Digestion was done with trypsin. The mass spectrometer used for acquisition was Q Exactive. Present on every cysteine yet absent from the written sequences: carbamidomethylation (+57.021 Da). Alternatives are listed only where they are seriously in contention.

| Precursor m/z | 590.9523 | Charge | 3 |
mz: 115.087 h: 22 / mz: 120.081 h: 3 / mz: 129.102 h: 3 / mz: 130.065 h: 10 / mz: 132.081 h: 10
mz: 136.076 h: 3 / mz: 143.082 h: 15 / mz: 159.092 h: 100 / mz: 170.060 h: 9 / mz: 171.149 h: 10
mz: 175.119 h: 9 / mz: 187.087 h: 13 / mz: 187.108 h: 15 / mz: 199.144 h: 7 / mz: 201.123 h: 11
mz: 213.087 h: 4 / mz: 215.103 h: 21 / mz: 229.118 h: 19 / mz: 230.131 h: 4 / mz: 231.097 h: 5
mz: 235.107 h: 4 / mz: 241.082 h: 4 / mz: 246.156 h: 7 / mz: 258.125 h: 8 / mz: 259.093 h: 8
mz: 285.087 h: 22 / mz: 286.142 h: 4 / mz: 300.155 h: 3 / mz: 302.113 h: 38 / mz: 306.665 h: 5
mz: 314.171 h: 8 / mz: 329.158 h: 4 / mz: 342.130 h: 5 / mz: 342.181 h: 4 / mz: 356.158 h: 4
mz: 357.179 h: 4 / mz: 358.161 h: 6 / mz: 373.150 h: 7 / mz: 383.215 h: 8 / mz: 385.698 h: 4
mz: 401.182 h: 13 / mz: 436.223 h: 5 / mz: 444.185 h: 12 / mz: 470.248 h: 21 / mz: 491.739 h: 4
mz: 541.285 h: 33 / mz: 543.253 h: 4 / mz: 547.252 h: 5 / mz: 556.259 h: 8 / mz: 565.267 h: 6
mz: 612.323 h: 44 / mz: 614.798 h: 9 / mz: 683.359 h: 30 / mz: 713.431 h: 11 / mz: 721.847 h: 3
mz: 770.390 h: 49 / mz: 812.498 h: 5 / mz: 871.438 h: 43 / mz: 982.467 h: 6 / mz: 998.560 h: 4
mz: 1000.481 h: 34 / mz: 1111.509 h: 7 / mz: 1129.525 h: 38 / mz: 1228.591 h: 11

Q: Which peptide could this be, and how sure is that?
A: AAWDVVEETSAAASHAR (99%)

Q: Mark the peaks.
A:
mz,ion
175.119,y1
246.156,y2
383.215,y3
470.248,y4
541.285,y5
612.323,y6
306.665,y6++
683.359,y7
342.181,y7++
770.390,y8
385.698,y8++
871.438,y9
436.223,y9++
1000.481,y10
1129.525,y11
565.267,y11++
1228.591,y12
614.798,y12++
721.847,y14++
143.082,b2
329.158,b3
444.185,b4
543.253,b5
982.467,y10-H2O
491.739,y10-H2O++
1111.509,y11-H2O
556.259,y11-H2O++
115.087,a2
171.149,internal VV-CO
187.108,internal DV-CO
199.144,internal VV
201.123,internal VE-CO
213.087,internal ET-H2O
215.103,internal DV
229.118,internal VE
230.131,internal AW-CO
231.097,internal ET
241.082,internal EE-H2O
258.125,internal AW
259.093,internal EE
302.113,internal WD
314.171,internal DVV
358.161,internal VEE
373.150,internal AWD
401.182,internal WDV
159.092,imm. W
Looks chimeric with: LADAVGLTLGPR (2+), giving b3 300.155, y7 713.431, y8 812.498, y10 998.560